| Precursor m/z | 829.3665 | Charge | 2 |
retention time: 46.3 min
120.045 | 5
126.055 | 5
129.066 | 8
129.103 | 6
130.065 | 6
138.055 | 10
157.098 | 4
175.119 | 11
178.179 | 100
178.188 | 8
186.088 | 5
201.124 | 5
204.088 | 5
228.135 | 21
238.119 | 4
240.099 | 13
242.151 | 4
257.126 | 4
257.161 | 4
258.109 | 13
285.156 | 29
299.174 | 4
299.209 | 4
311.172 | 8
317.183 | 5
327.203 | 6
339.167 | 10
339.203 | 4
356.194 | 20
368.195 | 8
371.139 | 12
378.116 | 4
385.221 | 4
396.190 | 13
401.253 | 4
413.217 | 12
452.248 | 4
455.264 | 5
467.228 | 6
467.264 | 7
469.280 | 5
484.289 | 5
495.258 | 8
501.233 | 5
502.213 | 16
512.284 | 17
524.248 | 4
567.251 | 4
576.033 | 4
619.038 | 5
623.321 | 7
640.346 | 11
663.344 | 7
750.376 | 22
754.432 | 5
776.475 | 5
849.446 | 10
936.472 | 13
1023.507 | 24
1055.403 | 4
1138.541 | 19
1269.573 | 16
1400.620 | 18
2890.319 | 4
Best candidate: EQMMN[Deamidated]SSVSSGSGSLR (confident)
Molecular formula: C63H108N20O28S2 | Theoretical neutral mass: 1656.7083 Da | Backbone bonds with an ion: 9 of 15 | Species: Mus musculus
Peak annotations: 175.119 [y1]; 240.099 [b2-H2O]; 258.109 [b2]; 371.139 [b3-H2O]; 378.116 [int. MMN[Deamidated]]; 663.344 [y7]; 750.376 [y8]; 849.446 [y9]; 936.472 [y10]; 1023.507 [y11]; 1138.541 [y12]; 1269.573 [y13]; 1400.620 [y14]

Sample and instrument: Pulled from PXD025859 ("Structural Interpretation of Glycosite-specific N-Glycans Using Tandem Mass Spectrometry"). Recorded for this sample: organism: Mus musculus; material: brain; treatment: fucosidase. The digestion used trypsin. The instrument in this experiment was Orbitrap Fusion Lumos; ions were fragmented by HCD.